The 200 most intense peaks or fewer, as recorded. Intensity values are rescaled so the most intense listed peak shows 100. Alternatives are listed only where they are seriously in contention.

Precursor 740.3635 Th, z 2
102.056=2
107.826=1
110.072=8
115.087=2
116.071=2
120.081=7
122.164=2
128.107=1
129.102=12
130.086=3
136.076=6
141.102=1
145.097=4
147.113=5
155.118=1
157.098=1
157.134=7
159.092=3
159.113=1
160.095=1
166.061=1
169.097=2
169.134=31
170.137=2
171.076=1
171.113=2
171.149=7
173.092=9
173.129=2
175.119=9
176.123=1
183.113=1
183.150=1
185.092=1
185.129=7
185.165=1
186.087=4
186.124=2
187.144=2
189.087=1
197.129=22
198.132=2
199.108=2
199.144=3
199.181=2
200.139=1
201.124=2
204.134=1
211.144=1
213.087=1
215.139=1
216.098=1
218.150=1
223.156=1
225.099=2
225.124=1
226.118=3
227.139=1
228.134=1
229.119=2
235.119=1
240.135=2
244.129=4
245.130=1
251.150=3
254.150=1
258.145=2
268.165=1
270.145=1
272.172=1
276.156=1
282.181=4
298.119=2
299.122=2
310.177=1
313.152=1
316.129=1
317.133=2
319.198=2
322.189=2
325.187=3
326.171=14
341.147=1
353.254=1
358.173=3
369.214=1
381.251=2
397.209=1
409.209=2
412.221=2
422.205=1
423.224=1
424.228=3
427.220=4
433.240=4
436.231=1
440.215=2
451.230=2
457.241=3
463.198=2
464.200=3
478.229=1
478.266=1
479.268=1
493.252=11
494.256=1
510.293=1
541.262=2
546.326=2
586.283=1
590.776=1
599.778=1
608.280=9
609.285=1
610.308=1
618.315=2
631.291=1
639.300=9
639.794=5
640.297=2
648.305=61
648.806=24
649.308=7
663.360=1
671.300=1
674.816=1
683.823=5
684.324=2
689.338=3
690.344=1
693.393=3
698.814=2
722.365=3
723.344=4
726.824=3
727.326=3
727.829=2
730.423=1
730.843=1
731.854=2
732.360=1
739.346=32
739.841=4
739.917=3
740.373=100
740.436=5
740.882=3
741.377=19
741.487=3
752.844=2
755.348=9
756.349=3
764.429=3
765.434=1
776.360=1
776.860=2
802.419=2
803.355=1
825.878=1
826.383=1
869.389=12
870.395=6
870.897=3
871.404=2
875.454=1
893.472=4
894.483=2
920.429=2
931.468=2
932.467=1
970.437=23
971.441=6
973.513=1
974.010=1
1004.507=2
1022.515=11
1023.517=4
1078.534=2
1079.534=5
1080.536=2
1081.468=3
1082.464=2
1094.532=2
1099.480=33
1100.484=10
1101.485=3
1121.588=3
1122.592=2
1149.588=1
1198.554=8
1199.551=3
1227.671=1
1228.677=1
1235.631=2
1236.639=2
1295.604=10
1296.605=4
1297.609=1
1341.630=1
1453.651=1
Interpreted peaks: 175.119 [y1 +R] | 322.189 [y2 +F] | 436.231 [y3 +N] | 493.252 [y4 +G] | 608.280 [y5 +D] | 755.348 [y6 +F] | 869.389 [y7 +N] | 970.437 [y8 +T] | 1099.480 [y9 +E] | 1198.554 [y10 +V] | 599.778 [y10 2+] | 1295.604 [y11 +P] | 648.305 [y11 2+] | 683.823 [y12 2+ +A] | 185.129 [b2 +LA] | 282.181 [b3 +P] | 381.251 [b4 +V] | 510.293 [b5 +E] | 1081.468 [y9-H2O] | 590.776 [y10-H2O 2+] | 639.300 [y11-H2O 2+] | 639.794 [y11-NH3 2+] | 674.816 [y12-H2O 2+] | 157.134 [a2] | 353.254 [a4] | 731.854 [precursor-NH3 2+] | 141.102 [internal AP-CO] | 169.097 [internal AP] | 169.134 [internal PV-CO] | 197.129 [internal PV] | 201.124 [internal VE-CO] | 216.098 [internal TN] | 229.119 [internal VE] | 268.165 [internal APV] | 326.171 [internal PVE] | 397.209 [internal APVE] | 427.220 [internal PVET] | 541.262 [internal PVETN] | 102.056 [immonium E] | 120.081 [immonium F] | 170.137 [internal PV-CO iso1] | 176.123 [y1 iso1] | 198.132 [internal PV iso1] | 494.256 [y4 iso1] | 609.285 [y5 iso1] | 640.297 [y11-NH3 2+ iso1] | 648.806 [y11 2+ iso1] | 649.308 [y11 2+ iso2] | 684.324 [y12 2+ iso1] | 732.360 [precursor-NH3 2+ iso1] | 756.349 [y6 iso1] | 870.395 [y7 iso1] | 871.404 [y7 iso2] | 971.441 [y8 iso1] | 1082.464 [y9-H2O iso1] | 1100.484 [y9 iso1] | 1101.485 [y9 iso2] | 1199.551 [y10 iso1] | 1296.605 [y11 iso1] | 1297.609 [y11 iso2]
Rank 1: LAPVETNFDGNFR [very strong, 99%]
Modifications: none
Formula: C66H98N18O21
Calculated monoisotopic mass: 1478.7154 Da
Precursor error: -2.0 ppm
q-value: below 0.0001
From protein: Carboxypeptidase D (svr, P42787)
Residues: 416-428
Protein's organism: Drosophila melanogaster
Residues the ladder does not order: none
Likely co-fragmented peptide: TAANVEEAFINTAK [z=2] - 147.113 [y1] | 173.092 [b2] | 218.150 [y2] | 244.129 [b3] | 319.198 [y3] | 358.173 [b4] | 433.240 [y4] | 457.241 [b5] | 546.326 [y5] | 586.283 [b6] | 693.393 [y6] | 764.429 [y7] | 893.472 [y8] | 1022.515 [y9] | 1121.588 [y10] | 1235.631 [y11]

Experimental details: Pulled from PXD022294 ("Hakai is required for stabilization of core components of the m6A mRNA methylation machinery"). Taxon: Drosophila melanogaster. Proteolytic enzyme: trypsin. Fragmentation: HCD; instrument: Q Exactive Plus.